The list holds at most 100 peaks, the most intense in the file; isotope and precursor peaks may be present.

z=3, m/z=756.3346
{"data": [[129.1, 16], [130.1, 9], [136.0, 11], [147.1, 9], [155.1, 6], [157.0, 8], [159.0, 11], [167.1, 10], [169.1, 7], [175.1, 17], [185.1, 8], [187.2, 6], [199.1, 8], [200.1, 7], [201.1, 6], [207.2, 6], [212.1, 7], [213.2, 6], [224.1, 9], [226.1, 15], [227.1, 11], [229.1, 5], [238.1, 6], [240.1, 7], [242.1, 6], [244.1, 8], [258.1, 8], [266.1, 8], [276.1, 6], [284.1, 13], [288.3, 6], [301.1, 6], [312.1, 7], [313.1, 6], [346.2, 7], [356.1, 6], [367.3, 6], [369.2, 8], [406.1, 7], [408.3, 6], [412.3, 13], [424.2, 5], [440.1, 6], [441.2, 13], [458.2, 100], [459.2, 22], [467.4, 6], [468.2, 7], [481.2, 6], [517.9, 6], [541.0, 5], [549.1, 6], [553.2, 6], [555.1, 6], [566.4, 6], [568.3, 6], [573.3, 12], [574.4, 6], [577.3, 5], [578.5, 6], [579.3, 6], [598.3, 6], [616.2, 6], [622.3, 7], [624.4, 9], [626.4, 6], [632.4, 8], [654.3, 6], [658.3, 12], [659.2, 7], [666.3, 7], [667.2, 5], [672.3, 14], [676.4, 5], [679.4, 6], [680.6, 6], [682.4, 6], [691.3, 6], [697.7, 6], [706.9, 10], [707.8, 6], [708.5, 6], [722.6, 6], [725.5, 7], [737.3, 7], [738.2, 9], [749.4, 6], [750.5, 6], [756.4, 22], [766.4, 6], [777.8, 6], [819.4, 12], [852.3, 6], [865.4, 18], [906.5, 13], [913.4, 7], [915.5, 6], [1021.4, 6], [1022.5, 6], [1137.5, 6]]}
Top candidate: KPSVPDTAS[Phospho]PADDSFVDPGER
Confidence in the match: 98%
Next best: none in contention
PTMs: phosphorylation on S9
Elemental formula: C93H144N25O39P
Theoretical neutral mass: 2265.9791 Da
Precursor error: +1.3 ppm
Protein: SH2/SH3 adapter protein Nck1 (Nck1, Q99M51)
Measured neutral mass: 2265.982 Da
Marked peaks: 458.2 is y4; 459.2 is y4 13C; 865.4 is b9-H3PO4; 175.1 is y1; 226.1 is b2; 672.3 is y6; 412.3 is b4; 906.5 is y8; 441.2 is y4-NH3; 819.4 is y7; 573.3 is y5; 624.4 is b6; 632.4 is b13-H3PO4++; 725.5 is b7; 654.3 is y6-H2O; 749.4 is b15-H3PO4++

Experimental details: Sample: Mus musculus. Source instrument: Orbitrap Fusion Lumos. MS2 resolution: low (0.5 m/z tolerance).